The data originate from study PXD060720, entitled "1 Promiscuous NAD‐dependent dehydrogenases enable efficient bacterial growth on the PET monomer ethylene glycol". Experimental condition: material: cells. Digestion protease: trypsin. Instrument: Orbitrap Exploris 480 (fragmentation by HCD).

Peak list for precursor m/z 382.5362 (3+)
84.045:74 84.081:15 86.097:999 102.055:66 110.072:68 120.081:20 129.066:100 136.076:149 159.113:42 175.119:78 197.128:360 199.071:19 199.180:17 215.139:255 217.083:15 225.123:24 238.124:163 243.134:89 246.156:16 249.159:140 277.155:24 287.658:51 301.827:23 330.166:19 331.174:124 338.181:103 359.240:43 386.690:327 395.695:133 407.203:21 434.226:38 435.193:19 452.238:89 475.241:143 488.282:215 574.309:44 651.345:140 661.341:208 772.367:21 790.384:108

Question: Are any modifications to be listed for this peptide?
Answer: No, nothing to report.

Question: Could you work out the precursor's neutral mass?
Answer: 1144.587 Da = 3 × (m/z − 1.00728).

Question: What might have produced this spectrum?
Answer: EIIESVHYR
Confidence: 99%

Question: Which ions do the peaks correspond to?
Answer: 84.045 = imm(E-H2O), 86.097 = imm(L/I), 102.055 = a1, 110.072 = imm(H), 136.076 = imm(Y), 175.119 = y1, 199.071 = internal ES-H2O, 215.139 = a2, 217.083 = internal ES, 225.123 = b2-H2O, 238.124 = y3++, 243.134 = b2, 287.658 = y4++, 301.827 = y7+++, 330.166 = internal IES, 331.174 = y5++, 338.181 = y2, 386.690 = y6-H2O++, 395.695 = y6++, 452.238 = y7++, 475.241 = y3, 574.309 = y4, 661.341 = y5, 772.367 = y6-H2O, 790.384 = y6